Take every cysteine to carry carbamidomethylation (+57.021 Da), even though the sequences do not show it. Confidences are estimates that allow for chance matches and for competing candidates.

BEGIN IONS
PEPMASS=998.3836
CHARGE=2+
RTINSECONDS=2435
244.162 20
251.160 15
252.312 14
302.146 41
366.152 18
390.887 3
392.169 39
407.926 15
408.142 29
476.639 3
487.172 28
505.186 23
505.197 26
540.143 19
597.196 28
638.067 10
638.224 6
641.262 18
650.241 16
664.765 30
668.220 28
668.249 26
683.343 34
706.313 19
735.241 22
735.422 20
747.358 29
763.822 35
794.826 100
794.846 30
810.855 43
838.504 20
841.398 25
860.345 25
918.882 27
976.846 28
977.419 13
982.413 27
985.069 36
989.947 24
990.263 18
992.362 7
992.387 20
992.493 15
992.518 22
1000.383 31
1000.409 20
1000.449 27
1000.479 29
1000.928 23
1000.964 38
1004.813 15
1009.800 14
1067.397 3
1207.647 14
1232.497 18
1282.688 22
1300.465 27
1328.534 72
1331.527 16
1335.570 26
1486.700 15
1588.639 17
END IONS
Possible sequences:
- DYEPYPDEGMGYGDYPK - very weak, 30%
- another sequence or form - moderate, 70%
Ion assignments: y2+ (244.162) | b3+ (408.142) | b4-H2O+ (487.172) | internal YPDE (505.186) | b4+ (505.197) | b5-H2O+ (650.241) | y12++ (664.765) | b5+ (668.249) | y14++ (794.826) | y12+ (1328.534) | y14+ (1588.639)

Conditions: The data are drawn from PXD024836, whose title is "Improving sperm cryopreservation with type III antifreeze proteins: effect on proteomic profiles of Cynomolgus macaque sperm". The study asks how antifreeze protein III (AFP III) protects cynomolgus macaque sperm during cryopreservation. Sperm proteomes of three groups were compared: fresh sperm, sperm frozen-thawed without AFP III, and sperm frozen-thawed with 0.1 µg/ml AFP III. Sample conditions: organism: Macaca fascicularis; material: sperm. The peptides result from digestion with trypsin. These spectra were measured on timsTOF Pro.